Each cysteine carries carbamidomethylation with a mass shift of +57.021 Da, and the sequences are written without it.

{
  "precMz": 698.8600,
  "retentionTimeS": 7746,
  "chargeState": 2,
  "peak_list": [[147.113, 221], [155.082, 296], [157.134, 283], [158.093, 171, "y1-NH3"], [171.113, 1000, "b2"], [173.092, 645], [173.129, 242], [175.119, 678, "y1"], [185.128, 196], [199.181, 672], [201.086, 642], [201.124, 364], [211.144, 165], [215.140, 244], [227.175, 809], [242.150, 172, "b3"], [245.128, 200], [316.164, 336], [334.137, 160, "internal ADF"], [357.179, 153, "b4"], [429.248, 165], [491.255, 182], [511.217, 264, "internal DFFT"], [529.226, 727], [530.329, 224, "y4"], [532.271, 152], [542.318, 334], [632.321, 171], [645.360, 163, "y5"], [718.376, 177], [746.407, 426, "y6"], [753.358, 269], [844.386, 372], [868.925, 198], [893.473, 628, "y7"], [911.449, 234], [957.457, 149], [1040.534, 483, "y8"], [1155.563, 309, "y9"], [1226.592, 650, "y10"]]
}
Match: AVADFFTDELLR (99%)
PTMs: none
Elemental formula: C64H97N15O20
Theoretical neutral mass: 1395.7034 Da
Mass error: +1.4 ppm
Intensity explained: 39%
Backbone bonds with an ion: 8 of 11
Taxon: Cupriavidus metallidurans
Order not fixed by the main ion series: A1-V2, E9-L11

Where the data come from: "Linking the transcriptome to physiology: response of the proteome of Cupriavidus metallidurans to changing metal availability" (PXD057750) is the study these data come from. organism=Cupriavidus metallidurans CH34. Conditions of this sample: medium: Tris-buffered mineral salt medium with sodium gluconate. The proteins were cleaved with trypsin. Acquired on Orbitrap Exploris 480 with HCD.